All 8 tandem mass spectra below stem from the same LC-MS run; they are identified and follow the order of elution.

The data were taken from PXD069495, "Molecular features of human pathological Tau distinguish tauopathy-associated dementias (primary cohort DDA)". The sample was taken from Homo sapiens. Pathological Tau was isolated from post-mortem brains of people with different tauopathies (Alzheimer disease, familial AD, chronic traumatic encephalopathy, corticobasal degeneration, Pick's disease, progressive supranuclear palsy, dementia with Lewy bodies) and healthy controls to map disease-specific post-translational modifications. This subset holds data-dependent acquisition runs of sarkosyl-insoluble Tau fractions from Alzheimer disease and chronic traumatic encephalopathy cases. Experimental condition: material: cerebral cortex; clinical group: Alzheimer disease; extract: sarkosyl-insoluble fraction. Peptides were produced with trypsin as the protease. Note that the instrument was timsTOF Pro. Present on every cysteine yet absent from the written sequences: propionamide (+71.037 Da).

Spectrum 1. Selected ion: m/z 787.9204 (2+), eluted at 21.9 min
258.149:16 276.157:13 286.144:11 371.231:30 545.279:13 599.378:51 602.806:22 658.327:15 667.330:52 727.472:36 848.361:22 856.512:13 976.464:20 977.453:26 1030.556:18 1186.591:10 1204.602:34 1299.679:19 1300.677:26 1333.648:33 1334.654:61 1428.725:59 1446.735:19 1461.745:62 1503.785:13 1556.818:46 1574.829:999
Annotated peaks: 258.149 is y2-H2O+, 276.157 is y2+, 371.231 is b3+, 545.279 is b4+, 599.378 is y5+, 602.806 is y9++, 658.327 is y10-H2O++, 667.330 is y10++, 727.472 is y6+, 848.361 is b6+, 856.512 is y7+, 976.464 is b7+, 1030.556 is y8+, 1186.591 is b9+, 1204.602 is y9+, 1299.679 is b10+, 1300.677 is b10+ iso1, 1333.648 is y10+, 1428.725 is b11+, 1461.745 is y11+, 1574.829 is prec+
First choice: LKECCEKPLLEK
Match confidence: 0.99
Explained intensity: 90% | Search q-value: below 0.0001 | Protein: Albumin (ALB, P02768) | Residues: 299-310 | Observed mass: 1573.826 Da

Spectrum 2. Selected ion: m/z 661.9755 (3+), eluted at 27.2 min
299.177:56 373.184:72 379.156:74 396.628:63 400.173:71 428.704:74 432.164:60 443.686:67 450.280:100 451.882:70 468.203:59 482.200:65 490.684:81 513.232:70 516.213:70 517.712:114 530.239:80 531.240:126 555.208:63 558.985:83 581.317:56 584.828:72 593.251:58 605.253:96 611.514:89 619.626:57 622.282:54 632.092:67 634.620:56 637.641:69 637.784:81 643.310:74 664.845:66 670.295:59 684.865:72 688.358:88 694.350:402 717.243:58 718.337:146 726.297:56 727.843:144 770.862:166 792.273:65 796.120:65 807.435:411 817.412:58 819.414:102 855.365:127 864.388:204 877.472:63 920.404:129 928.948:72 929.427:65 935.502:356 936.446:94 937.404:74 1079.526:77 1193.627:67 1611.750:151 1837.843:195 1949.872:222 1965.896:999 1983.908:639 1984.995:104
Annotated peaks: 450.280 is y3+, 513.232 is b5-H2O+, 516.213 is b9-H2O++, 531.240 is b5+, 694.350 is y5+, 718.337 is y11-H2O++, 770.862 is y12++, 807.435 is y6+, 855.365 is y14-NH3++, 935.502 is y7+, 1611.750 is y13+, 1837.843 is y15-NH3+, 1983.908 is prec+
First choice: EKDASSCQEQLDEFRK
Match confidence: 0.90
Explained intensity: 37% | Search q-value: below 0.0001 | Protein: Microtubule-actin cross-linking factor 1, isoforms 1/2/3/4/5 (MACF1, Q9UPN3) | Residues: 4319-4334 | Observed mass: 1982.905 Da

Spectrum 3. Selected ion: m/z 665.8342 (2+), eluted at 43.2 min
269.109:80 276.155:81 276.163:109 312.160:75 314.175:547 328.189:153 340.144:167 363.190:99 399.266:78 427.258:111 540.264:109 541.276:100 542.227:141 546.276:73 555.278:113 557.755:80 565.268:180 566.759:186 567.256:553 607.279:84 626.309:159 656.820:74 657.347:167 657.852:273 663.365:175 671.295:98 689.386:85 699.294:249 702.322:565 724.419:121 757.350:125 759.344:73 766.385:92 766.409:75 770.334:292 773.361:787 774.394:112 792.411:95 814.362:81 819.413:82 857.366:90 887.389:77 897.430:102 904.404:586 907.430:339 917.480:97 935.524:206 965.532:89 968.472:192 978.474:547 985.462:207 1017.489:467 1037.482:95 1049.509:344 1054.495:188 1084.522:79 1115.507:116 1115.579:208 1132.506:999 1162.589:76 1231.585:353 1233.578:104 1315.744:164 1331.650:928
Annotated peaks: 269.109 is int HM, 276.155 is y2+, 314.175 is b3+, 328.189 is int VDL, 340.144 is int MAH, 363.190 is y3+, 427.258 is b4+, 557.755 is y10-H2O++, 565.268 is y5+, 566.759 is y10++, 607.279 is y11-H2O++, 656.820 is prec-H2O++, 702.322 is y6+, 766.385 is b7+, 773.361 is y7+, 887.389 is y8-NH3+, 897.430 is b8+, 904.404 is y8+, 968.472 is b9+, 1017.489 is y9+, 1037.482 is b10-H2O+, 1115.507 is y10-NH3+, 1132.506 is y10+, 1231.585 is y11+
First choice: VVDLMAHMASKE
Match confidence: 0.99
Explained intensity: 46% | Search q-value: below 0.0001 | Protein: Glyceraldehyde-3-phosphate dehydrogenase (GAPDH, P04406) | Residues: 324-335 | Observed mass: 1329.654 Da

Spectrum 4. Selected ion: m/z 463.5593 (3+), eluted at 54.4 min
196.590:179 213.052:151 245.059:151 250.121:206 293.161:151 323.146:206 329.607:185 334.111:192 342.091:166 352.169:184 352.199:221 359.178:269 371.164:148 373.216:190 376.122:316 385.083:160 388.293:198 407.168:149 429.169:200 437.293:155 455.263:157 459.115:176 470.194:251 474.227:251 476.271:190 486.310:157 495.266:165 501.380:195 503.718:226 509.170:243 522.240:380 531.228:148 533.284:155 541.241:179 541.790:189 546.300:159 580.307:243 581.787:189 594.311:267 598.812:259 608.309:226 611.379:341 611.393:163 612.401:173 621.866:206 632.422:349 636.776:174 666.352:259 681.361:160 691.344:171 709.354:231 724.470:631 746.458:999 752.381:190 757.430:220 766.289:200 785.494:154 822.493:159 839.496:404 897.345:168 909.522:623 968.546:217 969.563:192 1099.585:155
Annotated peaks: 541.790 is y9-NH3++, 598.812 is y10-H2O++, 611.393 is y5+, 724.470 is y6+, 839.496 is y7+, 968.546 is y8+, 1099.585 is y9+
First choice: CDMEDIHTLLK
Match confidence: 0.90
Explained intensity: 14% | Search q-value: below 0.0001 | Protein: TBC1 domain family member 4 (TBC1D4, O60343) | Residues: 906-916 | Observed mass: 1387.656 Da
Another precursor seems to contribute: DSDYYNMLLKK (3+), giving 388.293 is y3+, 501.380 is y4+, 632.422 is y5+, 746.458 is y6+, 909.522 is y7+

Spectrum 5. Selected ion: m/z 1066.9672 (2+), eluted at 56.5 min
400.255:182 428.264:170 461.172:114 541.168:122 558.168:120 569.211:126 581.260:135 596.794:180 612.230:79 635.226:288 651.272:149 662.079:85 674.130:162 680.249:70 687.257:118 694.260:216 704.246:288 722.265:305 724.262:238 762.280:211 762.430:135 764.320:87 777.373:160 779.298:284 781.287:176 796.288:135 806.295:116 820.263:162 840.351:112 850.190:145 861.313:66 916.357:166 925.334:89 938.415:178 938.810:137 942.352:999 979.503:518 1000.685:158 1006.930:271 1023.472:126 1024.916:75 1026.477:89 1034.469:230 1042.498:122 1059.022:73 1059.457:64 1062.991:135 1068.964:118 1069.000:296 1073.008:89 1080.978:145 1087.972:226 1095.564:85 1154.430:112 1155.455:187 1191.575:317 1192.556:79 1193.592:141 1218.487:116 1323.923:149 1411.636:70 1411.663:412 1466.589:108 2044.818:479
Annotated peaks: 400.255 is y4+, 461.172 is b4-H2O+, 704.246 is b6-H2O+, 722.265 is b6+, 779.298 is b7+, 925.334 is b8-NH3+, 942.352 is b8+, 979.503 is y9+, 1154.430 is b10+, 1191.575 is y11+, 1411.663 is y13+
First choice: DFSEDQGYPDPPNPCPVGK
Match confidence: 0.90
Explained intensity: 31% | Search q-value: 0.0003 | Protein: Neuroendocrine protein 7B2 (SCG5, P05408) | Residues: 106-124 | Observed mass: 2131.920 Da

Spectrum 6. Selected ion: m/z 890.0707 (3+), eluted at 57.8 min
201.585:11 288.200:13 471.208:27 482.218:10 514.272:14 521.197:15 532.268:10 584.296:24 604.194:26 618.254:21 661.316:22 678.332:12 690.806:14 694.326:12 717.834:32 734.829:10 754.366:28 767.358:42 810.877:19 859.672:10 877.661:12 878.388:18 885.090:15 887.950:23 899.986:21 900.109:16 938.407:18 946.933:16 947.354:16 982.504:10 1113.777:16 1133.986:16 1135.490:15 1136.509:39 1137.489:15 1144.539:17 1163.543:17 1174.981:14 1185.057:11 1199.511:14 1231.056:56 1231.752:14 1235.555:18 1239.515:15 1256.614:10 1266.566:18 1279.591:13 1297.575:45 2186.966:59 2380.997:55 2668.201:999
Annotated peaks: 288.200 is y2+, 482.218 is b4+, 532.268 is y4+, 661.316 is y5+, 678.332 is b6+, 717.834 is b12++, 767.358 is b13++, 810.877 is b14++, 938.407 is y16++, 946.933 is b17++, 1135.490 is y10+, 1279.591 is b11-H2O+, 1297.575 is b11+, 2186.966 is y19+, 2380.997 is b21+, 2668.201 is prec+
First choice: HACVPVDFEEVHVSSNADEEDIR
Match confidence: 0.99
Explained intensity: 69% | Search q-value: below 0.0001 | Protein: Isocitrate dehydrogenase [NAD] subunit gamma, mitochondrial (IDH3G, P51553) | Residues: 79-101 | Observed mass: 2667.190 Da

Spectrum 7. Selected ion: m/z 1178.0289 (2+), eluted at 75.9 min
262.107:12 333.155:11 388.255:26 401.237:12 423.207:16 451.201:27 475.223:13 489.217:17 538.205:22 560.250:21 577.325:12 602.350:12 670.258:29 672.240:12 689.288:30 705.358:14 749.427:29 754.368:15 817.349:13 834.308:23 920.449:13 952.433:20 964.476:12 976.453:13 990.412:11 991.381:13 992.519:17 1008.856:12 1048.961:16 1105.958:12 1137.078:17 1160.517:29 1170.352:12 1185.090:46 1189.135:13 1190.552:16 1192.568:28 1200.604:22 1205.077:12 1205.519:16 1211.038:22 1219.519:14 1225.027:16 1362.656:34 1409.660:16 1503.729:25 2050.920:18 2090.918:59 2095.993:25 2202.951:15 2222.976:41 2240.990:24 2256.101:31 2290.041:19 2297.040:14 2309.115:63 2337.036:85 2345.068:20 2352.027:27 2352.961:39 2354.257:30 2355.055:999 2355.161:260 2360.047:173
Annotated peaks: 333.155 is a3+, 388.255 is y3+, 489.217 is b4+, 560.250 is b5+, 602.350 is y5+, 689.288 is b6+, 749.427 is y6+, 817.349 is b7+, 992.519 is y8+, 1409.660 is y12+, 2222.976 is y19-H2O+, 2240.990 is y19+, 2355.055 is prec+
First choice: NM(ox)VQAEQENDTSGWFDVLQK
Match confidence: 0.90
Explained intensity: 45% | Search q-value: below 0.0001 | Protein: Huntingtin (HTT, P42858) | Residues: 1377-1396 | Observed mass: 2354.043 Da

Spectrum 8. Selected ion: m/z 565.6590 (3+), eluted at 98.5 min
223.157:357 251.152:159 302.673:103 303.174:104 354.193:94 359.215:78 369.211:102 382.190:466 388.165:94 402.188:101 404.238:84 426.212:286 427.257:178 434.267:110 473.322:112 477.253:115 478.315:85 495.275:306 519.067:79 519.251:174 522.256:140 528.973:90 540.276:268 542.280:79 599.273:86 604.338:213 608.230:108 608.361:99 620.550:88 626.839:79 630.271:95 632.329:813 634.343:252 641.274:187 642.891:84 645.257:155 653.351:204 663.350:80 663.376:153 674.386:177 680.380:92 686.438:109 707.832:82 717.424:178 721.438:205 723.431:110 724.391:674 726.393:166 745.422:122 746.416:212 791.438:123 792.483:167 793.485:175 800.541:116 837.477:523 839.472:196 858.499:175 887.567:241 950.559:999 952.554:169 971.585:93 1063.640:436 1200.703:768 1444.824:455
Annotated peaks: 223.157 is a2+, 251.152 is b2+, 382.190 is int HPF, 427.257 is int IALE, 477.253 is b4-H2O+, 495.275 is b4+, 519.251 is int HPFH, 522.256 is y4-H2O+, 540.276 is y4+, 604.338 is a5+, 608.361 is int PFHIL, 632.329 is b5+, 653.351 is y5+, 674.386 is y11++, 717.424 is a6+, 721.438 is int PFHILI, 724.391 is y6+, 745.422 is b6+, 791.438 is y13++, 837.477 is y7+, 858.499 is b7+, 950.559 is y8+, 971.585 is b8+, 1063.640 is y9+, 1200.703 is y10+, 1444.824 is y12+
First choice: IHPFHILIALETYK
Match confidence: 0.99
Explained intensity: 64% | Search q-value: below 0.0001 | Protein: RNA-binding protein RO60 (RO60, P10155) | Residues: 319-332 | Observed mass: 1693.955 Da